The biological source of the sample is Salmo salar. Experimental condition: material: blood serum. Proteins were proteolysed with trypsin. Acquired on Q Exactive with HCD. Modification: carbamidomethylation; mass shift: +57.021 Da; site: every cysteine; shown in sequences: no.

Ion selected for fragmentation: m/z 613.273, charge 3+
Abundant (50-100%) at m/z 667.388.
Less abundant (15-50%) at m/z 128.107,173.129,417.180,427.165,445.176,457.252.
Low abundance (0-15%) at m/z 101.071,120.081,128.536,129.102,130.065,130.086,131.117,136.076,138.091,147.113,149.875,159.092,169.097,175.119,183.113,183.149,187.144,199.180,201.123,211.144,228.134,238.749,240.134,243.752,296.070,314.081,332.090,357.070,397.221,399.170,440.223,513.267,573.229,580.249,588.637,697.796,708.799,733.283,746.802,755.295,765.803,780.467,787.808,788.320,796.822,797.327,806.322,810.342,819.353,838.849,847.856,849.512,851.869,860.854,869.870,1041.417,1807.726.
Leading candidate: VTGWGNLYETWASSTK, carrying a calcium ion in place of two protons (+37.947 Da) at an undetermined site
Estimated confidence: 40%
Alternatives: anything else [60%]
Precursor neutral mass: 1836.797 Da
Identified fragments: 147.113 is y_1, 697.796 is y_12^2, 819.353 is y_14^2, 869.870 is y_15^2, 580.249 is y_15^3, 201.123 is b_2, 129.102 is y_1-H2O, 130.086 is y_1-NH3, 159.092 is y_3-H2O^2, 810.342 is y_14-H2O^2, 860.854 is y_15-H2O^2, 183.113 is b_2-H2O, 240.134 is b_3-H2O, 173.129 is a_2, 136.076 is immonium Y